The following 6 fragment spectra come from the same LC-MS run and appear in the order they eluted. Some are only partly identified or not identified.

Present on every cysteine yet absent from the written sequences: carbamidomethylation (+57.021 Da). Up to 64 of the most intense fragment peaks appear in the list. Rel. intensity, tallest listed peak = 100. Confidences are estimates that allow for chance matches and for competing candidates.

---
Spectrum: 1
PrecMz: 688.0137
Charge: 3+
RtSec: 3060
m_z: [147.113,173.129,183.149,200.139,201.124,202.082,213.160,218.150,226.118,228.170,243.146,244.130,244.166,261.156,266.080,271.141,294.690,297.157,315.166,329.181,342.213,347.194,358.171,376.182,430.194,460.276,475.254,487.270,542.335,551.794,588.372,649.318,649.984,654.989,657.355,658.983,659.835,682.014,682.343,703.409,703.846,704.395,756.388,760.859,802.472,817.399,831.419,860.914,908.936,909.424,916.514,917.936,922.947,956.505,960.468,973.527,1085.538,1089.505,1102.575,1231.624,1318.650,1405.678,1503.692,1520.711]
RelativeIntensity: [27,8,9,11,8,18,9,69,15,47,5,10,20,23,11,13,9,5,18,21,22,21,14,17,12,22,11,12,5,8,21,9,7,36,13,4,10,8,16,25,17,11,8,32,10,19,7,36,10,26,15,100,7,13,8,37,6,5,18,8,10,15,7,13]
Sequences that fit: no reliable match

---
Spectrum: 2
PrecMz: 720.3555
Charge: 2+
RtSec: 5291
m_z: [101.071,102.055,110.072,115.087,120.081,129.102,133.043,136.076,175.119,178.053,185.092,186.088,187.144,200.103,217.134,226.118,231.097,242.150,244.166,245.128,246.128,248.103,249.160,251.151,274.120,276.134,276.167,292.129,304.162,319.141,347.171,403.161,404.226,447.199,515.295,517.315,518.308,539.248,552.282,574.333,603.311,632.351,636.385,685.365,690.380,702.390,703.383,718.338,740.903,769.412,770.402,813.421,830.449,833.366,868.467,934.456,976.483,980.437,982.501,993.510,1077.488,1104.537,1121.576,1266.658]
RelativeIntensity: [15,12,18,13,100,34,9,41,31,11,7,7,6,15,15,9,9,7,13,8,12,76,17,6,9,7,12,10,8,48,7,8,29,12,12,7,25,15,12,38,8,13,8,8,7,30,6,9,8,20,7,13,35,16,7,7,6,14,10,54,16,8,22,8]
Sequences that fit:
1. (carb)-GFAQYQQGIQTR, probability 0.85
Modifications: carbamylation on the N-terminus; Error: +0.8 ppm; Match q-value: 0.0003; Species: Nematostella vectensis
Annotated peaks:
- imm. F, 120.08
- b2, 248.10
- y8, 993.51
- b3, 319.14
- imm. Y, 136.08
- y5, 574.33
- y7, 830.45
- y1, 175.12
- y6, 702.39
- y3, 404.23
- y9, 1121.58
- internal AQ, 200.10
- imm. Q, 101.07
- y7-NH3, 813.42
- y9-H2O(2+), 552.28
- y2, 276.17
- b4, 447.20
- internal QY, 292.13
- y6-NH3, 685.37
- y9-NH3, 1104.54
- internal IQ, 242.15
- y4, 517.32
- internal FAQ, 347.17
- internal QG, 186.09
- y8-NH3, 976.48

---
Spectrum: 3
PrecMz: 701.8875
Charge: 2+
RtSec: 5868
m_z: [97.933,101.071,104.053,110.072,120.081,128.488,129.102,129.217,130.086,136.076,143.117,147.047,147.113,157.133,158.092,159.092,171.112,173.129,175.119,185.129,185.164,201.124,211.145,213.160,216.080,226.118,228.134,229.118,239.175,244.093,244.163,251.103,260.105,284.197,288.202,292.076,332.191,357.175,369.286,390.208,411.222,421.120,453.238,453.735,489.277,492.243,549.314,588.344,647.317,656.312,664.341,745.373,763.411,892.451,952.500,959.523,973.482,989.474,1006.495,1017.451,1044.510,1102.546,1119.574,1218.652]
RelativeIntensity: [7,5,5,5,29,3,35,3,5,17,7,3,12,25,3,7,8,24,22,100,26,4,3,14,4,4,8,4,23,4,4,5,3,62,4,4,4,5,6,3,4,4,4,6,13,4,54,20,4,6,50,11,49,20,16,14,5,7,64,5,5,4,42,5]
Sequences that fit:
1. IAVINEVN(deam)NFLR, probability 0.98
Modifications: deamidation on N8; Error: -0.8 ppm; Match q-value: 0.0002; Species: Nematostella vectensis
Annotated peaks:
- b2, 185.13
- y8, 1006.50
- b3, 284.20
- y4, 549.31
- y5, 664.34
- y6, 763.41
- y9, 1119.57
- imm. F, 120.08
- internal VI-CO, 185.16
- a2, 157.13
- y1, 175.12
- y7, 892.45
- internal VI, 213.16
- internal IN, 228.13
- internal AV, 171.11
- internal AV-CO, 143.12
- y8-NH3, 989.47
- internal INE, 357.18
- y10, 1218.65
- y5-NH3, 647.32
- y9-NH3, 1102.55
- internal EV, 229.12
- internal NE, 244.09
- y2, 288.20
- internal EV-CO, 201.12
- y1-NH3, 158.09

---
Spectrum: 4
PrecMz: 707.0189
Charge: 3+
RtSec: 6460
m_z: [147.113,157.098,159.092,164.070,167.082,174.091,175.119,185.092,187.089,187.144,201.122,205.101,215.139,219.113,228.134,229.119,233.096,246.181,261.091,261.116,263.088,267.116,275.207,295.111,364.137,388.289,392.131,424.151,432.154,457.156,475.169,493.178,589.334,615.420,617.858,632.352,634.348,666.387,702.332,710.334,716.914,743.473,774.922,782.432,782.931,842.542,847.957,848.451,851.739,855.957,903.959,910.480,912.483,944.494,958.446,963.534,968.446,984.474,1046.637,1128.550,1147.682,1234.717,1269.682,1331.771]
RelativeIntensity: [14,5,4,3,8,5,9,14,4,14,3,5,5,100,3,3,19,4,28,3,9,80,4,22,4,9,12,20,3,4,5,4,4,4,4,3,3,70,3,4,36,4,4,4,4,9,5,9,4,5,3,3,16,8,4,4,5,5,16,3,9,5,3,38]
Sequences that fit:
1. YMEMMTPSTGFVQNILKK isolated at M+1, probability 0.99
Modifications: none; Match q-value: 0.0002; Species: Nematostella vectensis
Annotated peaks:
- a2, 267.12
- y12(2+), 666.39
- y12, 1331.77
- y13(2+), 716.91
- internal ME, 261.09
- b2, 295.11
- b3, 424.15
- internal MT, 233.10
- y9, 1046.64
- y16(2+), 912.48
- internal PS, 185.09
- y1, 147.11
- internal MEM, 392.13
- y10, 1147.68
- y7, 842.54
- y3, 388.29
- internal MM, 263.09
- y15(2+) 13C, 848.45
- internal PS-H2O, 167.08
- y15(2+), 847.96
- y11, 1234.72
- internal MT-CO, 205.10
- internal PS-CO, 157.10
- y14(2+) 13C, 782.93
- internal EMMT, 493.18
- y11(2+), 617.86
- internal MMT, 364.14
- y2, 275.21
- y14(2+), 782.43
- y6, 743.47
- y5, 615.42
- internal VQ, 228.13
- y16-NH3(2+), 903.96

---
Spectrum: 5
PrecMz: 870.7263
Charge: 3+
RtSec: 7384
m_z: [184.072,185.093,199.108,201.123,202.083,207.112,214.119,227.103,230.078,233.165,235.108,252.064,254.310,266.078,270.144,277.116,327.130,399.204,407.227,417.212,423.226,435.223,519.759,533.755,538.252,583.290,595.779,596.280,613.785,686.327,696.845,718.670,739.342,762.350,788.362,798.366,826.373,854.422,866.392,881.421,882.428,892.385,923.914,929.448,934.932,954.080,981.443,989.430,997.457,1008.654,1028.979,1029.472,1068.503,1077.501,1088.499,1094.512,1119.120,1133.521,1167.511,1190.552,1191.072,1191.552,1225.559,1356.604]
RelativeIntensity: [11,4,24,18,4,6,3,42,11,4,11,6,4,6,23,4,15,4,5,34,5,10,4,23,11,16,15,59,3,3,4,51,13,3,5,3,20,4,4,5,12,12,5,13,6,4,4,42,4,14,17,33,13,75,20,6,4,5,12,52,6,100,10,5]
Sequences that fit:
1. NDPEPPLDDLFMHVYSGGTYADR isolated at M+1, probability 0.99
Modifications: none; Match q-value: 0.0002; Species: Nematostella vectensis
Annotated peaks:
- y19(2+), 1077.50
- y21(2+), 1190.55
- y9, 989.43
- y18(2+) 13C, 1029.47
- y8, 826.37
- y10, 1088.50
- y18(2+), 1028.98
- b3, 327.13
- y7, 739.34
- y19-H2O(2+), 1068.50
- b2, 230.08
- internal PPLDD, 538.25
- y11, 1225.56
- internal PPLD, 423.23
- y16(2+), 923.91
- y12, 1356.60
- y20-NH3(2+), 1133.52
- a2, 202.08
- y15(2+), 866.39

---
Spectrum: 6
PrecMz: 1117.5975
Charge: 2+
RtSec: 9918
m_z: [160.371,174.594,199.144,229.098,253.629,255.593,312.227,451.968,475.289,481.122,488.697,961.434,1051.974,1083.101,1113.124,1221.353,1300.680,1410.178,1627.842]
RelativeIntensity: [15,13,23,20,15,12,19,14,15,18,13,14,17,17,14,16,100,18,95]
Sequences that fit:
1. VVIYMPMVPQAVIAMLACAR isolated at M+1, probability 0.90
Modifications: only the fixed ones; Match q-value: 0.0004; Species: Nematostella vectensis
Annotated peaks:
- y12, 1300.68
- y15, 1627.84
- b2, 199.14
- internal MP, 229.10
- b3, 312.23
- b4, 475.29

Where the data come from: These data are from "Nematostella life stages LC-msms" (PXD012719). The origin of the sample is Nematostella vectensis. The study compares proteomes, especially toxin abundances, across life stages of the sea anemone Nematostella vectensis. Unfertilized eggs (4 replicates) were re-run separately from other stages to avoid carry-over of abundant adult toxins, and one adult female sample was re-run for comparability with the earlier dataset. Digestion of the proteins employed trypsin. Setup: Q Exactive, HCD.